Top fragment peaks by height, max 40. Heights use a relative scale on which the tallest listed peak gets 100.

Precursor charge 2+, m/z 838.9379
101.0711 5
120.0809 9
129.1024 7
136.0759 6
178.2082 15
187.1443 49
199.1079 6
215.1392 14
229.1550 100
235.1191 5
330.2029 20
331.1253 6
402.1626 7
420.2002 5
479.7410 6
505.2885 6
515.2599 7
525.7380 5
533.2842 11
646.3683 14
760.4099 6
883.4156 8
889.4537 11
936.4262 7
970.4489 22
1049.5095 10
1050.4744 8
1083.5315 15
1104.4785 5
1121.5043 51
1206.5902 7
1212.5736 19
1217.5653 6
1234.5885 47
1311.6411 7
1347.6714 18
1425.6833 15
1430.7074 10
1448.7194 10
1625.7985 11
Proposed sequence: NAPHLIN(+0.98)EC(+57.02)ALITPI (confident)
Modifications: deamidation on N7 and carbamidomethylation on C9; Formula: C74H121N19O23S; Calculated monoisotopic mass: 1675.8603 Da; Mass error: +0.5 ppm; Intensity explained: 67%
Matched peaks:
229.1550: y2
330.2029: y3
420.2002: b4
533.2842: b5
646.3683: b6
1050.4744: b9
525.7380: b9^2
1121.5043: b10
1234.5885: b11
1347.6714: b12
1448.7194: b13
1104.4785: b10-NH3
1217.5653: b11-NH3
1430.7074: b13-H2O
505.2885: a5
1206.5902: a11
187.1443: int. IT-CO
199.1079: int. TP
215.1392: int. IT
235.1191: int. PH

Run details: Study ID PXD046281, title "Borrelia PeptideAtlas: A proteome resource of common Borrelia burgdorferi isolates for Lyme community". This sample is of Borreliella burgdorferi origin. Sample conditions: run type: fraction series; strain: B31-5A4; extract: total proteome, high pH reversed-phase fractionation; fraction: fraction 1.